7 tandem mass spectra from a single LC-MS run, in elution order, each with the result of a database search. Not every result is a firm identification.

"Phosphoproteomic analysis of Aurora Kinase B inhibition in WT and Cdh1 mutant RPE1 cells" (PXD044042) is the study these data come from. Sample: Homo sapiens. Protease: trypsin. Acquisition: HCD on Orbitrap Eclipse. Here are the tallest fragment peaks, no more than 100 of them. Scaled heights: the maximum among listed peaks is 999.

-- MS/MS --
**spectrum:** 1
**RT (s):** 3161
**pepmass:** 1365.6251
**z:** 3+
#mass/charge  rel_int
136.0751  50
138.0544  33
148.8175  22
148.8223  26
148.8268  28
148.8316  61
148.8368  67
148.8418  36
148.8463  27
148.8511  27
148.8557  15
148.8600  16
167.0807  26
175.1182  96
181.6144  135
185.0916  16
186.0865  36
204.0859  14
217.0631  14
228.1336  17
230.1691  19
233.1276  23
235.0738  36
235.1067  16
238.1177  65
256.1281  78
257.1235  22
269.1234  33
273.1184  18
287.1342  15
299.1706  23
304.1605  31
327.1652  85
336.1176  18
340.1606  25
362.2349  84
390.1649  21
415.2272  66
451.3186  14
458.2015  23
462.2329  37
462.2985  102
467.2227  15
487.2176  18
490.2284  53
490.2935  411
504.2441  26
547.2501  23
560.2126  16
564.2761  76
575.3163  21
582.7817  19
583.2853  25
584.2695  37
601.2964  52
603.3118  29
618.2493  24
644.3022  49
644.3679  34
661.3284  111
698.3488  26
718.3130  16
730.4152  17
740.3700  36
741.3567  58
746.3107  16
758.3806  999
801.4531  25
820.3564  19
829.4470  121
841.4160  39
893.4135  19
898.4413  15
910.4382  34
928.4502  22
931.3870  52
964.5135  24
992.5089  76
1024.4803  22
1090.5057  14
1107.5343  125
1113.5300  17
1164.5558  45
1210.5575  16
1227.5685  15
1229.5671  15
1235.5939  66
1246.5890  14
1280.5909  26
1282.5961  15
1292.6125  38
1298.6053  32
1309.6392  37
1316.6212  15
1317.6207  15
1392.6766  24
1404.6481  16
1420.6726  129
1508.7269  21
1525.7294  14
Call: [+304.2071]-GQPGNAYDGAGQPSAAYLSM[+15.9949]SQGAVANANST[+79.9663]PPPYER 0.80; or [+304.2071]-GQPGNAYDGAGQPSAAYLSM[+15.9949]SQGAVANANS[+79.9663]TPPPYER 0.15
The fragments leave the site open.
Interpreted peaks (top candidate): 175.1182 (y1), 304.1605 (y2), 467.2227 (y3), 564.2761 (y4), 661.3284 (y5), 758.3806 (y6), 362.2349 (b1), 490.2935 (b2), 644.3679 (b4), 829.4470 (b6), 992.5089 (b7), 1107.5343 (b8), 1164.5558 (b9), 1235.5939 (b10), 1292.6125 (b11), 1420.6726 (b12), 287.1342 (y2-NH3), 547.2501 (y4-NH3), 644.3022 (y5-NH3), 740.3700 (y6-H2O), 741.3567 (y6-NH3), 841.4160 (y7-H3PO4), 928.4502 (y8-H3PO4), 1113.5300 (y10-H3PO4), 1227.5685 (y11-H3PO4), 1298.6053 (y12-H3PO4), 1525.7294 (y15-H3PO4), 1090.5057 (b8-NH3), 462.2985 (a2), 801.4531 (a6), 964.5135 (a7), 1392.6766 (a12), 167.0807 (internal PS-H2O), 185.0916 (internal PS), 186.0865 (internal NA), 217.0631 (internal SM[+15.9949]-H2O), 228.1336 (internal GAV), 235.0738 (internal SM[+15.9949]), 235.1067 (internal AY), 238.1177 (internal PSA-H2O), 256.1281 (internal PSA), 257.1235 (internal AGQ), 269.1234 (internal PGN), 273.1184 (internal SQG), 299.1706 (internal GAVA), 327.1652 (internal PSAA), 336.1176 (internal YDG), 340.1606 (internal PGNA), 390.1649 (internal PYE), 487.2176 (internal PPYE), 490.2284 (internal PSAAY), 584.2695 (internal PPPYE), 603.3118 (internal PSAAYL), 618.2493 (internal PGNAYD), 136.0751 (immonium Y)

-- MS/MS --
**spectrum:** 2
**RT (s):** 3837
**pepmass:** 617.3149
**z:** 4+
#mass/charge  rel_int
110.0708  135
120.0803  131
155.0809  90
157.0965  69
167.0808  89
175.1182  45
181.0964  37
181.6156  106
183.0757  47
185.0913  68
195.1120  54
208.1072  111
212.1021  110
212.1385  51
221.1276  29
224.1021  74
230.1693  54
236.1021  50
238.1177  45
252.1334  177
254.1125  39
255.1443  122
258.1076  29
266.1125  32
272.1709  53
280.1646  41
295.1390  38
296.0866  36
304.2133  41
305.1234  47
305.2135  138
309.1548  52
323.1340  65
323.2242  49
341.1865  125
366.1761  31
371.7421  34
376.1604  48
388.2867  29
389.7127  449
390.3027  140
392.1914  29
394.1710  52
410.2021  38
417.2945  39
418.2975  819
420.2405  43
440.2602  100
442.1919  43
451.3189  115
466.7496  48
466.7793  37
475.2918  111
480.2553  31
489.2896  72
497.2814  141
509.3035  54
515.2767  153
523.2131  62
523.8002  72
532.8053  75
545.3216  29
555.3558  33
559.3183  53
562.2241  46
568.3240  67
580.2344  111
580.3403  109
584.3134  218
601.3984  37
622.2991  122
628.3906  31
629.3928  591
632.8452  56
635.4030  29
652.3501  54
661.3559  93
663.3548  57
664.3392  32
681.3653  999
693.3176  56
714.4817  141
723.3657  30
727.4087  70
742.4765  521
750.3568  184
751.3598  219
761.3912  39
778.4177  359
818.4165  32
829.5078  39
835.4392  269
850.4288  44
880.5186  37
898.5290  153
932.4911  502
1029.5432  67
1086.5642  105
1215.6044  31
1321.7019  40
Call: [+304.2071]-LPNLSS[+79.9663]PSAEGPPGPPSGPAPR 0.90
Molecular formula: C99[13C]7H170N27[15N]2O36P
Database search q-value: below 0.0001
Interpreted peaks: 175.1182 (y1), 272.1709 (y2), 440.2602 (y4), 497.2814 (y5), 584.3134 (y6), 681.3653 (y7), 341.1865 (y7^2), 778.4177 (y8), 389.7127 (y8^2), 835.4392 (y9), 932.4911 (y10), 466.7496 (y10^2), 1029.5432 (y11), 515.2767 (y11^2), 1086.5642 (y12), 1215.6044 (y13), 418.2975 (b1), 629.3928 (b3), 742.4765 (b4), 829.5078 (b5), 255.1443 (y2-NH3), 480.2553 (y5-NH3), 663.3548 (y7-H2O), 664.3392 (y7-NH3), 761.3912 (y8-NH3), 818.4165 (y9-NH3), 898.5290 (b6-H3PO4), 390.3027 (a1), 601.3984 (a3), 714.4817 (a4), 155.0809 (internal GP), 157.0965 (internal PS-CO), 167.0808 (internal PS-H2O), 185.0913 (internal PS), 195.1120 (internal PP), 212.1021 (internal PN), 252.1334 (internal GPP), 258.1076 (internal AEG), 309.1548 (internal GPPG), 410.2021 (internal PSGPA), 442.1919 (internal PSAEG), 305.2135 (intact tag)

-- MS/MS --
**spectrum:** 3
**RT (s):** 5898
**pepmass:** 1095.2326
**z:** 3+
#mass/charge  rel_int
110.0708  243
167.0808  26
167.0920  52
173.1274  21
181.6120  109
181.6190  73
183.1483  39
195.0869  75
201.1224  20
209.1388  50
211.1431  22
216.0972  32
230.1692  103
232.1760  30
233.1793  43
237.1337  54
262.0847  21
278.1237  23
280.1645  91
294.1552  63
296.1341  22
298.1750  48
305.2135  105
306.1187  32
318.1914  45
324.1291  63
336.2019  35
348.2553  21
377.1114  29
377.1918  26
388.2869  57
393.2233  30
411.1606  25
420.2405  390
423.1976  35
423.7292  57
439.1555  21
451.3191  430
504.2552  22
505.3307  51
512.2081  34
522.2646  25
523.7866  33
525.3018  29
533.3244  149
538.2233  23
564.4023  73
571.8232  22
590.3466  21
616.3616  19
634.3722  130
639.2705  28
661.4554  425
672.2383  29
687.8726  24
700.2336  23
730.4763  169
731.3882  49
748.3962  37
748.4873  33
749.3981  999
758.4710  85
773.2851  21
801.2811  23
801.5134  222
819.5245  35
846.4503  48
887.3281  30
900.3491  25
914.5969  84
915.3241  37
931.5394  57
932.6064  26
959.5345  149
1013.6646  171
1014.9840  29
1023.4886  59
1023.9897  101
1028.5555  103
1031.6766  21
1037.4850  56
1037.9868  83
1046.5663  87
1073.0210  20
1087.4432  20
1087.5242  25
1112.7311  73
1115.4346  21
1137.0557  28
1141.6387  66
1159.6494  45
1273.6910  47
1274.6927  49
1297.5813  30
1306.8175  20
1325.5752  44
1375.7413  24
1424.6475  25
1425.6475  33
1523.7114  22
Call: [+304.2071]-DITDPLSLNTC[+57.0215]TDEGHVVLAS[+79.9663]PLK[+304.2071] 0.99
Molecular formula: C127[13C]14H234N31[15N]4O49PS
Interpreted peaks: 451.3191 (y1), 564.4023 (y2), 661.4554 (y3), 420.2405 (b1), 533.3244 (b2), 634.3722 (b3), 749.3981 (b4), 846.4503 (b5), 959.5345 (b6), 1046.5663 (b7), 1159.6494 (b8), 1273.6910 (b9), 1037.4850 (b16^2), 730.4763 (y4-H3PO4), 801.5134 (y5-H3PO4), 914.5969 (y6-H3PO4), 1013.6646 (y7-H3PO4), 1112.7311 (y8-H3PO4), 1306.8175 (y10-H3PO4), 616.3616 (b3-H2O), 731.3882 (b4-H2O), 1028.5555 (b7-H2O), 1141.6387 (b8-H2O), 505.3307 (a2), 931.5394 (a6), 167.0920 (internal GH-CO), 173.1274 (internal LS-CO), 183.1483 (internal PL-CO), 195.0869 (internal GH), 201.1224 (internal LS), 209.1388 (internal HV-CO), 211.1431 (internal PL), 216.0972 (internal NT), 237.1337 (internal HV), 262.0847 (internal TC[+57.0215]), 280.1645 (internal PLS-H2O), 294.1552 (internal GHV), 298.1750 (internal PLS), 306.1187 (internal EGH-H2O), 324.1291 (internal EGH), 336.2019 (internal HVV), 377.1114 (internal C[+57.0215]TD), 393.2233 (internal GHVV), 423.1976 (internal EGHV), 439.1555 (internal DEGH), 525.3018 (internal PLSLN), 110.0708 (immonium H), 305.2135 (intact tag), 1037.9868 (b16^2+i), 1274.6927 (b9+i)

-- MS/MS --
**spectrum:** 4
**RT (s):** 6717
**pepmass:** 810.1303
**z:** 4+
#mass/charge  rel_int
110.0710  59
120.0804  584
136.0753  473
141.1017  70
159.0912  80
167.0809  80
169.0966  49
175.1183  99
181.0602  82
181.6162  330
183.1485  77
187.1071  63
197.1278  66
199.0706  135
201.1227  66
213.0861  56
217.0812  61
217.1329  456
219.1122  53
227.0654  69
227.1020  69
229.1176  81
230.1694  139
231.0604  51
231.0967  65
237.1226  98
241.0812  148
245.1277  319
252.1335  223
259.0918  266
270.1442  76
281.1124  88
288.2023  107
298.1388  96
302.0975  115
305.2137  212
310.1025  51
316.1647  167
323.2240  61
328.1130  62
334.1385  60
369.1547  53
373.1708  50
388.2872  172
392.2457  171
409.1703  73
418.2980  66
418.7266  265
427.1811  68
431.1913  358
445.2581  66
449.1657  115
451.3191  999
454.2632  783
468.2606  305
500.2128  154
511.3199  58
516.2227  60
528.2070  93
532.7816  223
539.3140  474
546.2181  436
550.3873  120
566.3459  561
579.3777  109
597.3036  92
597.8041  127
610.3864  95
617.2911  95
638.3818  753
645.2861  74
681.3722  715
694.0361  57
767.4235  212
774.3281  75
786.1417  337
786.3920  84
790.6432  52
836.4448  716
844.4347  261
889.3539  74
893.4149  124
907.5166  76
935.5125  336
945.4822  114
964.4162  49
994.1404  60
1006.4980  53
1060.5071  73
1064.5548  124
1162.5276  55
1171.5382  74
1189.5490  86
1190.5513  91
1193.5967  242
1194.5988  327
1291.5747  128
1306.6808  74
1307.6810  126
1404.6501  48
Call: [+304.2071]-SFVES[+79.9663]VEEIPFADDVEDTYDDK[+304.2071] 0.99
Molecular formula: C128[13C]14H212N25[15N]4O54P
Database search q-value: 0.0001
Interpreted peaks: 451.3191 (y1), 566.3459 (y2), 681.3722 (y3), 844.4347 (y4), 945.4822 (y5), 1060.5071 (y6), 1189.5490 (y7), 392.2457 (b1), 539.3140 (b2), 638.3818 (b3), 767.4235 (b4), 1162.5276 (b7), 1291.5747 (b8), 1404.6501 (b9), 1171.5382 (y7-H2O), 836.4448 (b5-H3PO4), 935.5125 (b6-H3PO4), 1064.5548 (b7-H3PO4), 1193.5967 (b8-H3PO4), 1306.6808 (b9-H3PO4), 511.3199 (a2), 610.3864 (a3), 199.0706 (internal DT-H2O), 201.1227 (internal VE-CO), 217.0812 (internal DT), 217.1329 (internal PF-CO), 219.1122 (internal FA), 229.1176 (internal VE), 231.0604 (internal DD), 231.0967 (internal EE-CO), 241.0812 (internal EE-H2O), 245.1277 (internal PF), 259.0918 (internal EE), 302.0975 (internal ADD), 316.1647 (internal PFA), 334.1385 (internal FAD), 431.1913 (internal PFAD), 449.1657 (internal FADD), 546.2181 (internal PFADD), 645.2861 (internal PFADDV), 120.0804 (immonium F), 136.0753 (immonium Y), 305.2137 (intact tag), 1190.5513 (y7+i), 1194.5988 (b8-H3PO4+i)

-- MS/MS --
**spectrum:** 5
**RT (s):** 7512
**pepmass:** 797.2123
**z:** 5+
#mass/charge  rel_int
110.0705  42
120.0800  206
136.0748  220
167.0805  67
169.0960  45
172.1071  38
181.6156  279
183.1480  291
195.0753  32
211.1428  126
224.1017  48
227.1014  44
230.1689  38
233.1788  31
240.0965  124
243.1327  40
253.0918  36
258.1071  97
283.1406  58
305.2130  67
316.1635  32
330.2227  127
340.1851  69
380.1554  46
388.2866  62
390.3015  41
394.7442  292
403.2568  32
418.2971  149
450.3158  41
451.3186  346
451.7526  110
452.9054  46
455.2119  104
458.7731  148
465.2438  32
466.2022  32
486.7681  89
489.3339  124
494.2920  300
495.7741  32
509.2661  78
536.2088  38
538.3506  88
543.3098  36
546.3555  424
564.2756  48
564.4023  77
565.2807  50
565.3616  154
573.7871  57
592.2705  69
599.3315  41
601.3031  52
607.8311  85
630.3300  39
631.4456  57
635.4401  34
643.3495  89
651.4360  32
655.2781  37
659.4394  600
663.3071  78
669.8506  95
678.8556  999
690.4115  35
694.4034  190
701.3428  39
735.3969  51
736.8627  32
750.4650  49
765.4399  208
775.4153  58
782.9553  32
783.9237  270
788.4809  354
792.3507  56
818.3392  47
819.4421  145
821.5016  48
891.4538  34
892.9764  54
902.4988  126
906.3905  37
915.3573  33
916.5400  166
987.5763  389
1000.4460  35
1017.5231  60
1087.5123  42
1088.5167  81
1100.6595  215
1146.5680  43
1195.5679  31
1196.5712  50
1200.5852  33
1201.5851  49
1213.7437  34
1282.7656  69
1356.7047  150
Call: [+304.2071]-LAGLEQAILS[+79.9663]PGQNSGNYFAPIPLEDHAENK[+304.2071] 0.95
Molecular formula: C162[13C]14H276N41[15N]4O57P
Interpreted peaks: 451.3186 (y1), 565.3616 (y2), 694.4034 (y3), 765.4399 (y4), 902.4988 (y5), 451.7526 (y5^2), 1017.5231 (y6), 509.2661 (y6^2), 1146.5680 (y7), 573.7871 (y7^2), 630.3300 (y8^2), 1356.7047 (y9), 678.8556 (y9^2), 452.9054 (y9^3), 735.3969 (y10^2), 783.9237 (y11^2), 819.4421 (y12^2), 892.9764 (y13^2), 418.2971 (b1), 489.3339 (b2), 546.3555 (b3), 659.4394 (b4), 788.4809 (b5), 916.5400 (b6), 987.5763 (b7), 1100.6595 (b8), 1213.7437 (b9), 669.8506 (y9-H2O^2), 775.4153 (y11-NH3^2), 1282.7656 (b10-H3PO4), 390.3015 (a1), 631.4456 (a4), 169.0960 (internal AP), 183.1480 (internal PI-CO), 211.1428 (internal PI), 240.0965 (internal EQ-H2O), 243.1327 (internal LE), 253.0918 (internal DH), 258.1071 (internal EQ), 283.1406 (internal PGQ), 316.1635 (internal FAP), 340.1851 (internal PLE), 455.2119 (internal PLED), 592.2705 (internal PLEDH), 663.3071 (internal PLEDHA), 110.0705 (immonium H), 120.0800 (immonium F), 136.0748 (immonium Y), 305.2130 (intact tag)

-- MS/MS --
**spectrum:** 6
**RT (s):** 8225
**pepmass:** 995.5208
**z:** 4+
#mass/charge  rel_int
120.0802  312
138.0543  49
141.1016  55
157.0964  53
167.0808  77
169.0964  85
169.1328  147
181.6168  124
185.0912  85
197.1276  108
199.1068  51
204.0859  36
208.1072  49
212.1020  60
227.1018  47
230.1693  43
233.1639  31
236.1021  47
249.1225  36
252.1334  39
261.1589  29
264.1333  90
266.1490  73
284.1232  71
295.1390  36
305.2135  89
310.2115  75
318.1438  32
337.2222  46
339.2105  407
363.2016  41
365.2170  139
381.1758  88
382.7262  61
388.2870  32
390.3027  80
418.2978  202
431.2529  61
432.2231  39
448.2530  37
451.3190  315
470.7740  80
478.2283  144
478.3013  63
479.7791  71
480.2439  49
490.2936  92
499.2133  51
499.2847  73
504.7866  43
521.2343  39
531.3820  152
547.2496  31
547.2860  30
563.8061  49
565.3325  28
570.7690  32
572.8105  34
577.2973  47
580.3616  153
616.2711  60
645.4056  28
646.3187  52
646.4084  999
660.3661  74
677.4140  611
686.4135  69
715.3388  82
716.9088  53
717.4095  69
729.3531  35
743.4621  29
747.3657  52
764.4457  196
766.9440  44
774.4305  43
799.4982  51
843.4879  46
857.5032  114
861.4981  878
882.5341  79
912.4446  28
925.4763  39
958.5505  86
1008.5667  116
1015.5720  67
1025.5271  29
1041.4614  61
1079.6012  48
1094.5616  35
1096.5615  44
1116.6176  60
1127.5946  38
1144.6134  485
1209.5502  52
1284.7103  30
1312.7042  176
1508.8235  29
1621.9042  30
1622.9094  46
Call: [+304.2071]-ILDPNTGEPAPVLSS[+79.9663]PPPADVSTFLAFPSPEK[+304.2071] 0.65; or [+304.2071]-ILDPNTGEPAPVLS[+79.9663]SPPPADVSTFLAFPSPEK[+304.2071] 0.15; or [+304.2071]-ILDPNTGEPAPVLSSPPPADVS[+79.9663]TFLAFPSPEK[+304.2071] 0.10; or [+304.2071]-ILDPNTGEPAPVLSSPPPADVST[+79.9663]FLAFPSPEK[+304.2071] 0.05
The fragments leave the site open.
Interpreted peaks (top candidate): 451.3190 (y1), 580.3616 (y2), 677.4140 (y3), 339.2105 (y3^2), 764.4457 (y4), 382.7262 (y4^2), 861.4981 (y5), 431.2529 (y5^2), 1008.5667 (y6), 504.7866 (y6^2), 1079.6012 (y7), 418.2978 (b1), 531.3820 (b2), 646.4084 (b3), 743.4621 (b4), 857.5032 (b5), 958.5505 (b6), 1015.5720 (b7), 1144.6134 (b8), 1312.7042 (b10), 1508.8235 (b12), 1621.9042 (b13), 843.4879 (y5-H2O), 1127.5946 (b8-NH3), 390.3027 (a1), 1116.6176 (a8), 1284.7103 (a10), 141.1016 (internal PA-CO), 157.0964 (internal PS-CO), 167.0808 (internal PS-H2O), 169.0964 (internal PA), 169.1328 (internal PV-CO), 185.0912 (internal PS), 197.1276 (internal PV), 199.1068 (internal EP-CO), 212.1020 (internal PN), 227.1018 (internal EP), 233.1639 (internal FL-CO), 249.1225 (internal TF), 261.1589 (internal FL), 266.1490 (internal PAP), 284.1232 (internal GEP), 310.2115 (internal PVL), 363.2016 (internal PPPA), 365.2170 (internal PAPV), 381.1758 (internal PPAD), 478.2283 (internal PPPAD), 478.3013 (internal PAPVL), 480.2439 (internal PPADV), 499.2133 (internal PNTGE), 565.3325 (internal PAPVLS), 577.2973 (internal PPPADV), 120.0802 (immonium F), 305.2135 (intact tag), 1622.9094 (b13+i)

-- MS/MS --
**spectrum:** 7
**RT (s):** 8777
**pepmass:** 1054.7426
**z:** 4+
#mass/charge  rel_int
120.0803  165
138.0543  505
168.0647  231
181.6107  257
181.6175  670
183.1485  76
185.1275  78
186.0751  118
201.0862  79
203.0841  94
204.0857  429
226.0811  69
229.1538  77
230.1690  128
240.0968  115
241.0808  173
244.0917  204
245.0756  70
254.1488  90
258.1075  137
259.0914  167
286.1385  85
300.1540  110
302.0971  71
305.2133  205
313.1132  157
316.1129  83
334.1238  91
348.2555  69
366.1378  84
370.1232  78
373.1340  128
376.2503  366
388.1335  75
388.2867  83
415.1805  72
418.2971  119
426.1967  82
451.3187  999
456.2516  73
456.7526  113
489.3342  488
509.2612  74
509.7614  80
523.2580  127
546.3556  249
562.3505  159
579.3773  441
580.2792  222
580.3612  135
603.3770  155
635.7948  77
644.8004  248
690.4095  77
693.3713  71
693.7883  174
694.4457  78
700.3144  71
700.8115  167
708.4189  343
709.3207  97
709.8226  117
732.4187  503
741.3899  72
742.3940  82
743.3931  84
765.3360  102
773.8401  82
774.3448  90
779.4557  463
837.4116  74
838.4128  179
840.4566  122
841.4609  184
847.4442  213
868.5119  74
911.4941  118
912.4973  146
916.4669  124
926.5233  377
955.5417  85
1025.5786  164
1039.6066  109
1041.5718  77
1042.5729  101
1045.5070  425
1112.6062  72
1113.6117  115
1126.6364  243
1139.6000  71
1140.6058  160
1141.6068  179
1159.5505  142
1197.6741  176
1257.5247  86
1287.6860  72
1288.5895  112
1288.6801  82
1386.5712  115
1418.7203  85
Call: [+304.2071]-ALGGEDS[+79.9663]ENEEELGDEAMMALDQSLASLFAEQK[+304.2071] 0.99
Molecular formula: C162[13C]14H282N39[15N]4O69PS2
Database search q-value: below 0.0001
Interpreted peaks: 451.3187 (y1), 579.3773 (y2), 708.4189 (y3), 779.4557 (y4), 926.5233 (y5), 1039.6066 (y6), 1126.6364 (y7), 1197.6741 (y8), 376.2503 (b1), 489.3342 (b2), 546.3556 (b3), 603.3770 (b4), 732.4187 (b5), 847.4442 (b6), 1257.5247 (b9), 1386.5712 (b10), 562.3505 (y2-NH3), 690.4095 (y3-H2O), 916.4669 (b7-H3PO4), 1045.5070 (b8-H3PO4), 1159.5505 (b9-H3PO4), 1288.5895 (b10-H3PO4), 348.2555 (a1), 185.1275 (internal AL), 201.0862 (internal EA), 203.0841 (internal AM), 226.0811 (internal EN-H2O), 240.0968 (internal EQ-H2O), 241.0808 (internal EE-H2O), 244.0917 (internal EN), 245.0756 (internal ED), 258.1075 (internal EQ), 259.0914 (internal EE), 286.1385 (internal LGD), 300.1540 (internal ELG), 302.0971 (internal GED), 316.1129 (internal DEA), 334.1238 (internal AMM), 370.1232 (internal EEE-H2O), 373.1340 (internal ENE), 388.1335 (internal EEE), 415.1805 (internal ELGD), 120.0803 (immonium F), 305.2133 (intact tag)
Probable co-eluting peptide: [+304.2071]-LC[+57.0215]YVALDFEQEMATAASSSSLEK[+304.2071]/3 at m/z 1053.53, with 580.3612 (y2), 741.3899 (b3), 840.4566 (b4), 911.4941 (b5), 1041.5718 (y7), 1112.6062 (y8), 1139.6000 (b7)